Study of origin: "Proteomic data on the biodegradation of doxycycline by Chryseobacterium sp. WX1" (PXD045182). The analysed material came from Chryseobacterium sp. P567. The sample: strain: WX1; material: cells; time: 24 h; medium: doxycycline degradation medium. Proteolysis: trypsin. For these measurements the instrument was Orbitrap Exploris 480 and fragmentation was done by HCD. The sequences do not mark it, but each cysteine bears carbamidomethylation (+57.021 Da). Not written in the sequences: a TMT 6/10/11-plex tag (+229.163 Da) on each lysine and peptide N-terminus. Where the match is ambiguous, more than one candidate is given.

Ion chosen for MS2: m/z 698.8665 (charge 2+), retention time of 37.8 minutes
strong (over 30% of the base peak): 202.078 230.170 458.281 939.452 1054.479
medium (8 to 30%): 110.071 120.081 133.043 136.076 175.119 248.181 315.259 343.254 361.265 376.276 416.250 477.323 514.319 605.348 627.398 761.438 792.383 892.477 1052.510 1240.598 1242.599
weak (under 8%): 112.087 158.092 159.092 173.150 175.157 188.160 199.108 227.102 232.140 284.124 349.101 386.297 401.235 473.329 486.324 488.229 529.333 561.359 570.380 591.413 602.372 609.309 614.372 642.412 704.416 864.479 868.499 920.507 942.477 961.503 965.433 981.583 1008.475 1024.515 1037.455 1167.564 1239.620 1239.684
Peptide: LN(deam)FVGMCIGR
Match probability: 0.99
Backbone bonds with an ion: 9 of 9 | Source protein: DinB family protein (EU348_09760, A0A411DM56) | Protein positions: 135-144 | Residues the ladder does not order: none
Ions assigned: 112.087 = imm(R-NH3); 120.081 = imm(F); 133.043 = imm(C(cam)); 158.092 = y1-NH3+; 175.119 = y1+; 230.170 = intact tag; 232.140 = y2+; 315.259 = a1+; 343.254 = b1+; 349.101 = int. GMC; 458.281 = b2+; 488.229 = y4-NH3+; 605.348 = b3+; 704.416 = b4+; 761.438 = b5+; 792.383 = y7+; 864.479 = a6+; 892.477 = b6+; 939.452 = y8+; 1024.515 = a7+; 1037.455 = y9-NH3+; 1052.510 = b7+; 1054.479 = y9+